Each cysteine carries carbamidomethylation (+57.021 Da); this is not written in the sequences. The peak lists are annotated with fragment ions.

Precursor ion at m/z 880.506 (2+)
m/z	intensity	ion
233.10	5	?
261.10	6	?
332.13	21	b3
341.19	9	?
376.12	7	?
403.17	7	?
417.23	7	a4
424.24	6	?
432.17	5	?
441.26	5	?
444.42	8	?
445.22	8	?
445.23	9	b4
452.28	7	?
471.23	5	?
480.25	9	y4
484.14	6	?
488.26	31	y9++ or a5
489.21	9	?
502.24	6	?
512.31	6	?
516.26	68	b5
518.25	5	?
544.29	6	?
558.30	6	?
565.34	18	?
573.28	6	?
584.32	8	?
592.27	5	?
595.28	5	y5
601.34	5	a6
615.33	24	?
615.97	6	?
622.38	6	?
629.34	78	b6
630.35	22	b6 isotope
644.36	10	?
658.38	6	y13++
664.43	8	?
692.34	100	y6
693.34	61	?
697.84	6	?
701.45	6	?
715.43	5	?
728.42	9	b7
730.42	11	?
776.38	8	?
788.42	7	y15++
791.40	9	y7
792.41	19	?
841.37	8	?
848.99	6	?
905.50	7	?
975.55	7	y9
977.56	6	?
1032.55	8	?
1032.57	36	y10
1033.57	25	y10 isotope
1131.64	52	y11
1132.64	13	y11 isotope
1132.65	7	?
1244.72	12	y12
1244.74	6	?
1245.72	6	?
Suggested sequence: LAM[Oxidation]LAIVGALVPDYLGK
Confidence: 0.99
Mods: oxidation on M3; Molecular formula: C82H138N18O22S; Explained intensity: 58%; Backbone bonds with an ion: 11 of 16; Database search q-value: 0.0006; Protein match: Chloroplast light-harvesting complex I protein Lhca1 (A4QPI5); Protein positions: 397-413; Measured neutral mass: 1758.997 Da; Residues the ladder does not order: L1-A2, A9-L10, Y14-K17

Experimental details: Organism: Euglena gracilis. Conditions of this sample: strain: NIES-48; material: cells; treatment: anaerobic (sealed, dark, no shaking, 2 days); medium: nitrogen-free modified Cramer-Myers medium pH 3.5; extract: K-epsilon-GG ubiquitin remnant peptide enrichment; method: timsTOF HT, 60 min gradient, DDA. Enzyme used for proteolysis: trypsin. Fragments were measured at unit resolution, so match them within 0.5 m/z.